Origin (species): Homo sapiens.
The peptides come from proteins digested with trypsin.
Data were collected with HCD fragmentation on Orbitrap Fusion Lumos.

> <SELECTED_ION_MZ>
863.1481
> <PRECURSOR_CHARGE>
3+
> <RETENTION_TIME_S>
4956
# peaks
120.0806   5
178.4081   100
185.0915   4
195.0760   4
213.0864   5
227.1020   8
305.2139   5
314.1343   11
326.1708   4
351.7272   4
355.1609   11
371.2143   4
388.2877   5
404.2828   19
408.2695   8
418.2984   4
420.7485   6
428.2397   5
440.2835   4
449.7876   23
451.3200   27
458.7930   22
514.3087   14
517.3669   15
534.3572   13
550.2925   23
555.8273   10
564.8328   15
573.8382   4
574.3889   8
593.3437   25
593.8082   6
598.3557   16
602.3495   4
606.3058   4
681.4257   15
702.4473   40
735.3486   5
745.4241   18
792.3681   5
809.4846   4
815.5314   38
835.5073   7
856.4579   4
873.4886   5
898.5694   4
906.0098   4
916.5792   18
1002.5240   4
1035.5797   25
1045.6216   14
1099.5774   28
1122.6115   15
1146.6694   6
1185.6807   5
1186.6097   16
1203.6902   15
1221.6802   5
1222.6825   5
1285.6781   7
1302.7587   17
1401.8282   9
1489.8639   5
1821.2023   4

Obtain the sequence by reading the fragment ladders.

The precursor at m/z 863.1481, charge 3+, has a neutral mass of 2586.422 Da.

From a start of water plus a proton (19.018), the y ions read from the C-terminal end:
y1 451.3200: +432.3022 = K(+304.21)
y2 598.3557: +147.0357 = M(+15.99)
y3 745.4241: +147.0684 = F
y4 873.4886: +128.0645 = Q
y5 1002.5240: +129.0354 = E
y6 1099.5774: +97.0534 = P
y7 1186.6097: +87.0323 = S
y8 1285.6781: +99.0684 = V
MH+ - last y ion: 1301.75 = residues left unassigned

b series from the N-terminal end, starting value H+ (1.007):
b1 404.2828: +403.2755 = V with the terminal +304.21
b2 517.3669: +113.0841 = L/I
b3 574.3889: +57.0220 = G
b4 702.4473: +128.0584 = Q
b5 815.5314: +113.0841 = L/I
b6 916.5792: +101.0478 = T
b7 1045.6216: +129.0424 = E
b8 1146.6694: +101.0478 = T
b9 1203.6902: +57.0208 = G
b10 1302.7587: +99.0685 = V
b11 1401.8282: +99.0695 = V

Record: peptide (tmtpro)-VLGQLTETGVVSPEQFM(ox)K(tmtpro), matched; mass 2586.422 Da, calculated. The masses do not tell L from I, so that choice is not read from the ladders.

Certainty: very strong, 99%
Peak identities:
b4+ 702.4473
b5+ 815.5314
y6+ 1099.5774
y1+ 451.3200
y6-CH4SO+ 1035.5797
y6++ 550.2925
b1+ 404.2828
y3+ 745.4241
b6+ 916.5792
b10+ 1302.7587
y2+ 598.3557
y7+ 1186.6097
y7-CH4SO+ 1122.6115
b9+ 1203.6902
y3-CH4SO+ 681.4257
b2+ 517.3669
b7+ 1045.6216
y2-CH4SO+ 534.3572
internal-SPE 314.1343
internal-PEQ 355.1609
b11+ 1401.8282
b3+ 574.3889
internal-PE 227.1020
y8+ 1285.6781
y7++ 593.8082
b8+ 1146.6694
y8-CH4SO+ iso1 1222.6825
whole tag 305.2139
y4+ 873.4886
y8-CH4SO+ 1221.6802
imm F 120.0806
b9-H2O+ 1185.6807
y4-CH4SO+ 809.4846
b6-H2O+ 898.5694
y4-NH3+ 856.4579
internal-SP 185.0915
y5+ 1002.5240